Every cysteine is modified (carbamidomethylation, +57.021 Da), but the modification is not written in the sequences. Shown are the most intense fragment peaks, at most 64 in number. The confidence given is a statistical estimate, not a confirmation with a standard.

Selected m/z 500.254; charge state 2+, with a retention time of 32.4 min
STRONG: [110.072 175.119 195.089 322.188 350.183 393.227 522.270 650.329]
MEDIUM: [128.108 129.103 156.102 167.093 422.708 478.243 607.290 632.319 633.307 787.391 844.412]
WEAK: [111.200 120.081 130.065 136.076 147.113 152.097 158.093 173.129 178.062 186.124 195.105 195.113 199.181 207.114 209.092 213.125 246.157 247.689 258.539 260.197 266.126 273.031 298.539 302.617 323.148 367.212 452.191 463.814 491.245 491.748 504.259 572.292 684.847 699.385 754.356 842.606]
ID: [Acetyl]-LGHQEFAR
ID confidence: 99%
PTMs: acetylation on the N-terminus
Chemical formula: C44H66N14O13
Intensity explained: 86%
Bonds covered: 7 of 7
Precursor neutral mass: 998.493 Da
Stretches of unproven order: none
Peaks accounted for:
mz,ion
110.072,imm(H)
120.081,imm(F)
128.108,a1
156.102,b1
158.093,y1-NH3
167.093,int. GH-CO
175.119,y1
195.089,int. GH
195.113,b2-H2O
213.125,b2
246.157,y2
266.126,int. HQ
322.188,a3
323.148,int. GHQ
350.183,b3
393.227,y3
422.708,y7++
452.191,int. GHQE
478.243,b4
491.245,prec-H2O++
491.748,prec-NH3++
504.259,y4-H2O
522.270,y4
607.290,b5
632.319,y5-H2O
633.307,y5-NH3
650.329,y5
754.356,b6
787.391,y6
844.412,y7

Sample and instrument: The sample derives from Homo sapiens. Acquired with HCD fragmentation.